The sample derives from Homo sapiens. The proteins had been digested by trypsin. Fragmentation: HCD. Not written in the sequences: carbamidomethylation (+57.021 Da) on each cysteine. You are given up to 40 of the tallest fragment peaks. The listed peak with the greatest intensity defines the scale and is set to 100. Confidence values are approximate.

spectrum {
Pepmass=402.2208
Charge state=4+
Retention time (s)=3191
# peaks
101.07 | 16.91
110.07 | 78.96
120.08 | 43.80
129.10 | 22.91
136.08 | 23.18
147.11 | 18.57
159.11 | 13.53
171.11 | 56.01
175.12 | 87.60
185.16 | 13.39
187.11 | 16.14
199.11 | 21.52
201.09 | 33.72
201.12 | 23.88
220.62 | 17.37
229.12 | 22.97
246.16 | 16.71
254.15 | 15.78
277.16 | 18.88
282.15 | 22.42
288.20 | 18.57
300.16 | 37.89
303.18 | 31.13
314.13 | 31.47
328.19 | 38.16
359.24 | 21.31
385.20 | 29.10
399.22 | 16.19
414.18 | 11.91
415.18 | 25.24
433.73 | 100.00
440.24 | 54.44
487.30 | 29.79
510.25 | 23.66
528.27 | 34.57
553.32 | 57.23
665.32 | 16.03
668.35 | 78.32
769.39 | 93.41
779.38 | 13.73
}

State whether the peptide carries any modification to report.
No reportable modification.

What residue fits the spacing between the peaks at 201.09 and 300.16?
The difference is 99.07, which corresponds to valine (V), residue mass 99.07.

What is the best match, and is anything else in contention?
* EAVLDVIPTDIHQR (0.99)

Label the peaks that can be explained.
101.07 -> Q immonium, 110.07 -> H immonium, 171.11 -> internal-AV, 175.12 -> y1, 199.11 -> internal-PT, 201.09 -> b2, 201.12 -> internal-LD-CO, 220.62 -> y3 2+, 229.12 -> internal-LD, 277.16 -> y4 2+, 282.15 -> b3-H2O, 300.16 -> b3, 303.18 -> y2, 314.13 -> internal-PTD, 328.19 -> internal-VLD, 385.20 -> y6 2+, 399.22 -> internal-AVLD, 433.73 -> y7 2+, 440.24 -> y3, 510.25 -> b5-H2O, 528.27 -> b5, 553.32 -> y4, 668.35 -> y5, 769.39 -> y6

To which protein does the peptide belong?
Fructose-1,6-bisphosphatase 1 (FBP1, P09467), residues 301 to 314.

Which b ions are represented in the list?
b2, b3 and b5.